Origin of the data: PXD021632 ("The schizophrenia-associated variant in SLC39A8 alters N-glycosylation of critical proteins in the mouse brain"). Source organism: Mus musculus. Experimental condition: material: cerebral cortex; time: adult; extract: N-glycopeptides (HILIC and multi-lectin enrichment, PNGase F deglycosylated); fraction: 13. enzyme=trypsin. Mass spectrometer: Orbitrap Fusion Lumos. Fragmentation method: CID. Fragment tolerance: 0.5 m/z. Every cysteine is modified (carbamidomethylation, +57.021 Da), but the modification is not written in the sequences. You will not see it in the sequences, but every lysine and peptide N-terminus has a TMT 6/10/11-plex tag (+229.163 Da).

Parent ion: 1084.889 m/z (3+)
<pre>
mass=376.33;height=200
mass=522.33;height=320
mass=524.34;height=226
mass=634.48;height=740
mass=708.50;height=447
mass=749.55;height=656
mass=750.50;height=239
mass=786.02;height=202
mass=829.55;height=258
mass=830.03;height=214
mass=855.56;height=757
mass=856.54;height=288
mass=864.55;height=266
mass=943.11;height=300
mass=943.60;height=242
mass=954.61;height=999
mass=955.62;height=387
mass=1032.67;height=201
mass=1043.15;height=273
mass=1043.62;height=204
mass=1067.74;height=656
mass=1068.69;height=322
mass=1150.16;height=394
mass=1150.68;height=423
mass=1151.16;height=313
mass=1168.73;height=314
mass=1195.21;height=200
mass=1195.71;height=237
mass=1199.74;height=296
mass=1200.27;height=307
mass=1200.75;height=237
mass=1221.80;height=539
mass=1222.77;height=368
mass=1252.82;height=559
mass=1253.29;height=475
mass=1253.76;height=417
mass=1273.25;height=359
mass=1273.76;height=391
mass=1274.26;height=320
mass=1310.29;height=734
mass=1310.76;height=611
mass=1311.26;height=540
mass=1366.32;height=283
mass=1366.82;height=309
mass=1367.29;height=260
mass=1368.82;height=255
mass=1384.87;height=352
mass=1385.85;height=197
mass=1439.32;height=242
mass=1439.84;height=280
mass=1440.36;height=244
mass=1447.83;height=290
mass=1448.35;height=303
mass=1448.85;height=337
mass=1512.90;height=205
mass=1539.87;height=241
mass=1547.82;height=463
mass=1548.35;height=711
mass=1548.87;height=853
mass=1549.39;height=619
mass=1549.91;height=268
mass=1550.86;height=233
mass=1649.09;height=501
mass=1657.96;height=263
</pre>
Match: EYWFVLTAENLSWYKDDEEK
Confidence: firm, 99%
PTMs: only the fixed ones | Molecular formula: C144[13C]12H225N28[15N]3O44 | Calculated monoisotopic mass: 3251.6635 Da | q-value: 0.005
Fragment matches:
| m/z | ion |
|---|---|
| 954.61 | b5 |
| 855.56 | b4 |
| 634.48 | y3 |
| 1310.29 | b17^2 |
| 749.55 | y4 |
| 1067.74 | b6 |
| 1252.82 | b16^2 |
| 1221.80 | y6 |
| 708.50 | b3 |
| 1150.16 | y15^2 |
| 955.62 | b5 iso1 |
| 1222.77 | y6 iso1 |
| 1273.25 | y17^2 |
| 1384.87 | y7 |
| 1068.69 | b6 iso1 |
| 522.33 | b2 |
| 1168.73 | b7 |
| 943.11 | y11^2 |
| 1199.74 | y16^2 |
| 1447.83 | y19^2 |
| 856.54 | b4 iso1 |
| 1043.15 | y13^2 |
| 864.55 | y5 |
| 1657.96 | y9 |
| 829.55 | y9^2 |
| 1368.82 | b9 |
| 750.50 | y4 iso1 |
| 786.02 | y8^2 |
| 376.33 | y1 |
| 1195.21 | b15^2 |
| 1385.85 | y7 iso1 |